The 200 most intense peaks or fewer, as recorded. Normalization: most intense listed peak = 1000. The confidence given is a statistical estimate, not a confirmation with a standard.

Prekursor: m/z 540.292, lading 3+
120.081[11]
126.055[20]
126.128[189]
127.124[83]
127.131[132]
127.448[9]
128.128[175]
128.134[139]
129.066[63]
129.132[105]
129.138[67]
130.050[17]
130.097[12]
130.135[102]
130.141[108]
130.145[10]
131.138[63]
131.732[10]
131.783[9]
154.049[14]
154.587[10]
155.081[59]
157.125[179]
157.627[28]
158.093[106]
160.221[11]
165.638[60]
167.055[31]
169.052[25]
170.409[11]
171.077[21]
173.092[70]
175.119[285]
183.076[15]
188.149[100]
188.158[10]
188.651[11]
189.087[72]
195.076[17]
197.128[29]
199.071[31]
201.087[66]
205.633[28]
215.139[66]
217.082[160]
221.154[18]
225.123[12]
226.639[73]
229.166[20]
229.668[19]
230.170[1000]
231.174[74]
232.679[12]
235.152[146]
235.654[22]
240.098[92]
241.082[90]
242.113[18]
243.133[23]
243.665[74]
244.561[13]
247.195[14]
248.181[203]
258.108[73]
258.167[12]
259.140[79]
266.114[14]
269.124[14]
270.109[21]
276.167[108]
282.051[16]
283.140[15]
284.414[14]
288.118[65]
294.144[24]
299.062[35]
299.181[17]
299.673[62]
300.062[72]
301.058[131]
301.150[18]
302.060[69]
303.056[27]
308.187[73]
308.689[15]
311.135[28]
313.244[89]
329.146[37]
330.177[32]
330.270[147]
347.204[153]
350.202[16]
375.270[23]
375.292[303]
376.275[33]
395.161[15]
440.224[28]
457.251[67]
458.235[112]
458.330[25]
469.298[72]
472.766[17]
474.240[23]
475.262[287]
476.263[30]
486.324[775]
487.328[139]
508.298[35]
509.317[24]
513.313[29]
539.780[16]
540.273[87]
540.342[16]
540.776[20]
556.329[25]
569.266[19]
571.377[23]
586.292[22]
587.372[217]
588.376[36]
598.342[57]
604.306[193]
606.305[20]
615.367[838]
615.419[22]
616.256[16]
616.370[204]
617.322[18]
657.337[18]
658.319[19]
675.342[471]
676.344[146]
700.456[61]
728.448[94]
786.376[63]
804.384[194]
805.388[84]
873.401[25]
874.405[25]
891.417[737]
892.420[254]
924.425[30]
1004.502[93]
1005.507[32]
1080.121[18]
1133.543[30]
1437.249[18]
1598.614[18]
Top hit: K[TMT6plex]QELSEAEQATR (fair, 75%) or [TMT6plex]-KQELSEAEQATR (speculative, 20%)
Protein match: Complement C3 (C3, P01024)
Protein positions: 428-439
Species: Homo sapiens
Observed mass: 1617.854 Da
Annotated peaks, taking the likeliest candidate: y1 +R 175.119 | y2 +T 276.167 | y3 +A 347.204 | y4 +Q 475.262 | y5 +E 604.306 | y6 +A 675.342 | y7 +E 804.384 | y8 +S 891.417 | y9 +L 1004.502 | y10 +E 1133.543 | b2 +K[TMT6plex]Q 486.324 | b2(2+) 243.665 | b3 +E 615.367 | b3(2+) 308.187 | b4 +L 728.448 | b6(2+) +SE 472.766 | y1-17 158.093 | y2-17 259.140 | y3-17 330.177 | y4-18 457.251 | y4-17 458.235 | y5-18 586.292 | y5-17(2+) 294.144 | y6-18 657.337 | y6-17 658.319 | y7-18 786.376 | y8-18 873.401 | b2-17 469.298 | b2-17(2+) 235.152 | b3-17 598.342 | b3-18(2+) 299.181 | b3-17(2+) 299.673 | a1 330.270 | a2 458.330 | a3 587.372 | a4 700.456 | internal-AT-18 155.081 | internal-AT 173.092 | internal-EA-18 183.076 | internal-SE-28 189.087 | internal-SE-18 199.071 | internal-EA 201.087 | internal-EL-28 215.139 | internal-SE 217.082 | internal-EL-18 225.123 | internal-QE-18 240.098 | internal-EL 243.133 | internal-QE 258.108 | internal-SEA-18 270.109 | internal-QAT-18 283.140 | internal-SEA 288.118 | internal-QAT 301.150 | internal-AEQ-18 311.135 | internal-AEQ 329.146 | intact tag 230.170 | tag reporter 126.128 | tag reporter 127.124 | tag reporter 127.131 | tag reporter 128.128 | tag reporter 128.134 | tag reporter 129.132 | tag reporter 129.138 | tag reporter 130.135 | tag reporter 130.141 | tag reporter 130.145 | tag reporter 131.138 | intact tag iso1 231.174 | b2-17(2+) iso1 235.654 | b3(2+) iso1 308.689 | y4 iso1 476.263 | b2 iso1 487.328 | a3 iso1 588.376 | b3 iso1 616.370 | y6 iso1 676.344 | y7 iso1 805.388 | y8-18 iso1 874.405 | y8 iso1 892.420 | y9 iso1 1005.507

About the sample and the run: Sample species: Homo sapiens. Sample conditions: material: lung tissue; clinical group: never-smoker lung adenocarcinoma without EGFR or ALK alteration; extract: tryptic peptides, high-pH reversed-phase fraction, global proteome; fraction: 3. Enzyme: trypsin. These are HCD spectra acquired on Q Exactive.